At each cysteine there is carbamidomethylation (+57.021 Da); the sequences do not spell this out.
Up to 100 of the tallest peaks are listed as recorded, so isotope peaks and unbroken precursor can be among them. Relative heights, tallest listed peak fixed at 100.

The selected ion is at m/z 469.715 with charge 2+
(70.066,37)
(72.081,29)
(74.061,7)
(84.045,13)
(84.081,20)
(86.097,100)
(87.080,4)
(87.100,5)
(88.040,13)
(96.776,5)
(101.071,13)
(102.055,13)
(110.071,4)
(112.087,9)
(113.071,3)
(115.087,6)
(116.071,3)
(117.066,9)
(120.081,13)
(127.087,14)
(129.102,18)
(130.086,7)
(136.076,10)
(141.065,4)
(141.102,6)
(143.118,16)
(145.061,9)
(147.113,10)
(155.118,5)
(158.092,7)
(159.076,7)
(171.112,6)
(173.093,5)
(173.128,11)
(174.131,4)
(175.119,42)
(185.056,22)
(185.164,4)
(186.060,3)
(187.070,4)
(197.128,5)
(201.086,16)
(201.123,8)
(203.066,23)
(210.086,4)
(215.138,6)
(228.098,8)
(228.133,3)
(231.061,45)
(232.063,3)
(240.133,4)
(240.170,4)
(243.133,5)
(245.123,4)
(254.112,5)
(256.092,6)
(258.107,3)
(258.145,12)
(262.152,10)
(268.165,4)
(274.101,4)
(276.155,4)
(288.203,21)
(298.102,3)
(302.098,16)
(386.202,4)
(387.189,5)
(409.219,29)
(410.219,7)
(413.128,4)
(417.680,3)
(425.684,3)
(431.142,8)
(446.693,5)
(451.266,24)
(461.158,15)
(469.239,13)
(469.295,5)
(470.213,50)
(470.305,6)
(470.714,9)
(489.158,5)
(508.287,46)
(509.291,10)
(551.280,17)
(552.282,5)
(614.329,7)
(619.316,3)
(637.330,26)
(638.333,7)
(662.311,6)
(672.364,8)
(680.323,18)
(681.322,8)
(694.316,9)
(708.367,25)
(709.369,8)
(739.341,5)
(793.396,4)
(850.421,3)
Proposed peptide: DDAEVFSR
Certainty: 0.99
Modified residues: none | Molecular formula: C39H59N11O16 | Monoisotopic mass: 937.4141 Da | Intensity explained: 36% | Bond coverage: 6 of 7 | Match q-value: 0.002
Fragment ions: 72.081 = V immonium, 84.045 = E-H2O immonium, 88.040 = a1, 102.055 = E immonium, 112.087 = R-NH3 immonium, 120.081 = F immonium, 158.092 = y1-NH3, 175.119 = y1, 203.066 = a2, 231.061 = b2, 232.063 = b2 isotope, 245.123 = y2-NH3, 262.152 = y2, 274.101 = a3, 302.098 = b3, 409.219 = y3, 410.219 = y3 isotope, 413.128 = b4-H2O, 431.142 = b4, 508.287 = y4, 509.291 = y4 isotope, 619.316 = y5-H2O, 637.330 = y5, 638.333 = y5 isotope, 708.367 = y6, 709.369 = y6 isotope

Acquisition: Recorded for this sample: organism: Synechococcus; treatment: cyanophage infection. Cleavage enzyme: trypsin. The instrument was Q Exactive, and the fragmentation method was HCD.